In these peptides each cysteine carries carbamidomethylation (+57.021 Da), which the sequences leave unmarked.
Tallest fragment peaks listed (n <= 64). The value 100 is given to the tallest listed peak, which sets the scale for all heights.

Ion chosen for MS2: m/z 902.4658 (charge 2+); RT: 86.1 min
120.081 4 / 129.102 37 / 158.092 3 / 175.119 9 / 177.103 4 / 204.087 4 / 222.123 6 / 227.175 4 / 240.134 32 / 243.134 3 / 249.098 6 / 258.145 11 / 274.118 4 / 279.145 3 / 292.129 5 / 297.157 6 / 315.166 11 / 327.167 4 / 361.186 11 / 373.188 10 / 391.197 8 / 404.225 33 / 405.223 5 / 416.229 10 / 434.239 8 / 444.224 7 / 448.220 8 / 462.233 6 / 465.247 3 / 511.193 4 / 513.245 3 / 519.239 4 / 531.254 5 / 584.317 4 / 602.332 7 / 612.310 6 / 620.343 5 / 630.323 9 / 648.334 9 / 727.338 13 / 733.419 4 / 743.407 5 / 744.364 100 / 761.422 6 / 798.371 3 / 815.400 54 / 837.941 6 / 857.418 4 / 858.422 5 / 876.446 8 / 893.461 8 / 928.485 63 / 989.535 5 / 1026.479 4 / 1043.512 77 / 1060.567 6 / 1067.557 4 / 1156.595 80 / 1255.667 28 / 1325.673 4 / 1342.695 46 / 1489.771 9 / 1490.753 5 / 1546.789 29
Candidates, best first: {"EKGFSVIDLAPQDTQR": "high"}
Modified residues: none
Calculated mass: 1802.9163 Da
Precursor mass error: +0.4 ppm
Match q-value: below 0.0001
Protein: Ribose-5-phosphate isomerase B (rpiB, A0AAI8MLS2)
Protein positions: 30-45
Identified fragments: Imm-F = 120.081, y1-NH3 = 158.092, y1 = 175.119, b2-H2O = 240.134, b2 = 258.145, int. GFS-H2O = 274.118, int. GFS = 292.129, b3-H2O = 297.157, b3 = 315.166, int. GFSV = 391.197, y3 = 404.225, a4 = 434.239, b4-H2O = 444.224, b4 = 462.233, b5-H2O = 531.254, a6 = 620.343, b6-H2O = 630.323, b6 = 648.334, y6-NH3 = 727.338, b7-H2O = 743.407, y6 = 744.364, b7 = 761.422, y7-NH3 = 798.371, y7 = 815.400, y15 2+ = 837.941, b8 = 876.446, precursor-H2O 2+ = 893.461, y8 = 928.485, b9 = 989.535, y9-NH3 = 1026.479, y9 = 1043.512, b10 = 1060.567, y10 = 1156.595, y11 = 1255.667, y12-NH3 = 1325.673, y12 = 1342.695, y13 = 1489.771, y14 = 1546.789

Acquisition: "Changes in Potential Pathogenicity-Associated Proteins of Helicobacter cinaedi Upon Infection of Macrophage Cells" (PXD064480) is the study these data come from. The sample was obtained from Helicobacter cinaedi CCUG 18818 = ATCC BAA-847. Sample details: strain: ATCC BAA-847. The peptides result from digestion with trypsin. Data were collected on Q Exactive HF.